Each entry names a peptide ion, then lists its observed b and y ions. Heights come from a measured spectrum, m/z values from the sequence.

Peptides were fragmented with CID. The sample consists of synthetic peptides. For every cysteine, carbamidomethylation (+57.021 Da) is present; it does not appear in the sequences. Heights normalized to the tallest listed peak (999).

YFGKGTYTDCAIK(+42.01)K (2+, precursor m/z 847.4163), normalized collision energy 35
peak 311.139 / 50 b2+
peak 317.218 / 190 y2+
peak 368.160 / 40 b3+
peak 430.302 / 60 y3+
peak 496.255 / 80 b4+
peak 501.340 / 40 y4+
peak 553.277 / 80 b5+
peak 632.769 / 10 b11++
peak 654.325 / 120 b6+
peak 661.370 / 480 y5+
peak 663.840 / 230 y11++
peak 692.350 / 400 y12++
peak 765.885 / 160 y13++
peak 774.364 / 40 b13++
peak 776.397 / 140 y6+
peak 817.388 / 170 b7+
peak 877.445 / 270 y7+
peak 918.436 / 50 b8+
peak 1033.463 / 320 b9+
peak 1040.508 / 320 y8+
peak 1141.556 / 200 y9+
peak 1193.493 / 30 b10+
peak 1198.577 / 999 y10+
peak 1264.530 / 70 b11+
peak 1326.672 / 20 y11+
peak 1377.614 / 210 b12+
peak 1383.694 / 110 y12+
peak 1530.762 / 10 y13+
peak 1547.720 / 100 b13+

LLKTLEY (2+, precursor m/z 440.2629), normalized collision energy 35
peak 182.081 / 450 y1+
peak 227.175 / 260 b2+
peak 228.663 / 40 b4++
peak 311.124 / 60 y2+
peak 327.179 / 30 y5++
peak 349.726 / 60 b6++
peak 355.270 / 30 b3+
peak 383.721 / 10 y6++
peak 424.208 / 30 y3+
peak 456.318 / 30 b4+
peak 525.255 / 50 y4+
peak 569.402 / 130 b5+
peak 653.350 / 999 y5+
peak 698.445 / 669 b6+
peak 766.435 / 120 y6+

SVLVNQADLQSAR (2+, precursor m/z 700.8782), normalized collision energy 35
peak 246.156 / 40 y2+
peak 300.192 / 260 b3+
peak 333.188 / 260 y3+
peak 399.260 / 200 b4+
peak 444.730 / 20 y8++
peak 461.247 / 250 y4+
peak 501.752 / 70 y9++
peak 513.303 / 60 b5+
peak 551.286 / 100 y10++
peak 574.331 / 170 y5+
peak 607.828 / 809 y11++
peak 641.362 / 150 b6+
peak 657.362 / 40 y12++
peak 689.358 / 330 y6+
peak 712.399 / 40 b7+
peak 760.395 / 539 y7+
peak 827.426 / 80 b8+
peak 888.453 / 260 y8+
peak 940.510 / 100 b9+
peak 1002.496 / 999 y9+
peak 1068.568 / 170 b10+
peak 1101.565 / 240 y10+
peak 1155.600 / 60 b11+
peak 1214.649 / 50 y11+
peak 1226.638 / 40 b12+

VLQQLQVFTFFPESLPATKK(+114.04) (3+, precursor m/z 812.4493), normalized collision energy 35
peak 261.156 / 20 y1+
peak 329.698 / 50 y5++
peak 341.218 / 60 b3+
peak 389.251 / 30 y2+
peak 469.277 / 40 b4+
peak 490.298 / 40 y3+
peak 542.803 / 440 y9++
peak 561.336 / 20 y4+
peak 582.361 / 130 b5+
peak 616.338 / 200 y10++
peak 658.388 / 999 y5+
peak 689.872 / 40 y11++
peak 710.420 / 100 b6+
peak 740.396 / 110 y12++
peak 771.472 / 70 y6+
peak 858.504 / 100 y7+
peak 863.464 / 200 y14++
peak 927.493 / 240 y15++
peak 956.556 / 90 b8+
peak 984.035 / 150 y16++
peak 987.547 / 40 y8+
peak 1057.604 / 30 b9+
peak 1084.600 / 380 y9+
peak 1088.096 / 30 b19++
peak 1168.636 / 20 y19++
peak 1204.672 / 70 b10+
peak 1231.668 / 50 y10+
peak 1351.741 / 160 b11+

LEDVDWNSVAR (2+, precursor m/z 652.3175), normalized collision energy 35
peak 243.134 / 190 b2+
peak 246.156 / 80 y2+
peak 345.224 / 50 y3+
peak 358.161 / 280 b3+
peak 432.257 / 200 y4+
peak 457.229 / 140 b4+
peak 473.741 / 20 y8++
peak 531.254 / 30 y9++
peak 546.299 / 350 y5+
peak 572.256 / 250 b5+
peak 595.775 / 50 y10++
peak 732.379 / 500 y6+
peak 758.336 / 140 b6+
peak 847.406 / 999 y7+
peak 872.378 / 80 b7+
peak 946.474 / 230 y8+
peak 959.411 / 30 b8+
peak 1058.479 / 60 b9+
peak 1061.501 / 809 y9+
peak 1129.516 / 50 b10+
peak 1190.544 / 30 y10+